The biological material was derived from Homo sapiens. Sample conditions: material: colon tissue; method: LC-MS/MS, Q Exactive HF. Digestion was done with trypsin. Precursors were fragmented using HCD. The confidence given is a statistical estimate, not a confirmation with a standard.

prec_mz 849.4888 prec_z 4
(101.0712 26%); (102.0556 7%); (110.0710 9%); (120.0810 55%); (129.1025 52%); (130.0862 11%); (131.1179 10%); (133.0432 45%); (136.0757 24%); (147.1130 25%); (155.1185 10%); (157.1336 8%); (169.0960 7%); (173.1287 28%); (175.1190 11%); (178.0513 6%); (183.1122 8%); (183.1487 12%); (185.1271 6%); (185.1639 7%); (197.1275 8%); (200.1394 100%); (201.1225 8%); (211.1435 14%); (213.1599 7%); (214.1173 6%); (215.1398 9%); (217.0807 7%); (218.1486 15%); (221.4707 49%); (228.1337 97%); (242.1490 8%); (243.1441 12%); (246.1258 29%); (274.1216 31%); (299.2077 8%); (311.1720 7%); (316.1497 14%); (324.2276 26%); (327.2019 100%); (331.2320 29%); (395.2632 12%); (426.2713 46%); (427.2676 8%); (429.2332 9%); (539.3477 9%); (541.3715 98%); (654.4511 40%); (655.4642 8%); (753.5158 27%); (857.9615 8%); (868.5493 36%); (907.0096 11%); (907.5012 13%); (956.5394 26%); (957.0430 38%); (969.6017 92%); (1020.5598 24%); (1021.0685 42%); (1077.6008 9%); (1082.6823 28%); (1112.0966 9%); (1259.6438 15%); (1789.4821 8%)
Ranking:
  NLVVINKPYGLPVHGGPGVQLC(cam)ITDVLPILAK (99%)
Modifications: carbamidomethylation on C22
Molecular formula: C157H260N40O41S
Theoretical neutral mass: 3393.9210 Da
Bond coverage: 16 of 31
Protein match: Pseudouridylate synthase RPUSD4, mitochondrial (RPUSD4, Q96CM3)
Protein's organism: Homo sapiens
Identified fragments: imm(Q) = 101.07; imm(H) = 110.07; y1-18 = 129.10; y1-17 = 130.09; imm(C(cam)) = 133.04; imm(Y) = 136.08; y1 = 147.11; int(LA-28) = 157.13; int(LP-28) = 183.15; int(LA) = 185.13; int(LV-28) = 185.16; int(PV) = 197.13; a2 = 200.14; y2-17 = 201.12; int(LP) = 211.14; int(LV) = 213.16; int(IT) = 215.14; int(TD) = 217.08; y2 = 218.15; b2 = 228.13; int(QL) = 242.15; int(NK) = 243.14; int(LC(cam)-28) = 246.13; int(LC(cam)) = 274.12; a3 = 299.21; int(GPGV) = 311.17; int(TDV) = 316.15; int(LPI) = 324.23; b3 = 327.20; y3 = 331.23; int(PILA) = 395.26; b4 = 426.27; int(ITDV) = 429.23; b5 = 539.35; y5 = 541.37; y6 = 654.45; y7 = 753.52; y8 = 868.55; b18^2 = 907.01; b19^2 = 956.54; b19^2 isotope = 957.04; y9 = 969.60; b20^2 = 1020.56; b20^2 isotope = 1021.07; y10 = 1082.68